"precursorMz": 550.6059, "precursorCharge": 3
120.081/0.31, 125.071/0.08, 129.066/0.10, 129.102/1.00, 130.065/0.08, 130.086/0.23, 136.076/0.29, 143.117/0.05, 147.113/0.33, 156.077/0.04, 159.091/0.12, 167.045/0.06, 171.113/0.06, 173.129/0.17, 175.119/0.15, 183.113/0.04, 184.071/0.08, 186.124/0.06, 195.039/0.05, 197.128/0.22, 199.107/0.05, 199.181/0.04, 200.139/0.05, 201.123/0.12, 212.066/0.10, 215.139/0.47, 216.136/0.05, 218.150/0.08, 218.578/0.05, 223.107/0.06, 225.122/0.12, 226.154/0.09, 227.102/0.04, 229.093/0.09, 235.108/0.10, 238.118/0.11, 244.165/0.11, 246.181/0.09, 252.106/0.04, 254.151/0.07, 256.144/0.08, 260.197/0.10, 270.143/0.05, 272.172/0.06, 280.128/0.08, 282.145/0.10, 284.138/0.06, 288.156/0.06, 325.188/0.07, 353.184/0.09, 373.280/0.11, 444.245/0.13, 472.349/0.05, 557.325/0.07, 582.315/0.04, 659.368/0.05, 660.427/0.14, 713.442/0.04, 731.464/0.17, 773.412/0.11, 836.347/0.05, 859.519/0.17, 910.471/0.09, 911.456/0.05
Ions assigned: 147.11 (y1), 246.18 (y2), 659.37 (y6), 773.41 (y7), 910.47 (y8), 229.09 (b2), 129.10 (y1-H2O), 130.09 (y1-NH3), 212.07 (b2-NH3), 159.09 (Imm-W)
Sequences that fit: {"NNLDPWHNGNELVK": "90%"}
PTMs: none; Chemical formula: C72H108N22O23; Calculated monoisotopic mass: 1648.7958 Da; Mass error: +0.1 ppm; Matched intensity: 29%; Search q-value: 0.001

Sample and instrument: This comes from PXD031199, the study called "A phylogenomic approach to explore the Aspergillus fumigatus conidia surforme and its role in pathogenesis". The sample: material: conidial surface peptides (trypsin shaving); medium: potato dextrose agar. The sample was digested using trypsin. Note that the instrument was Q Exactive HF.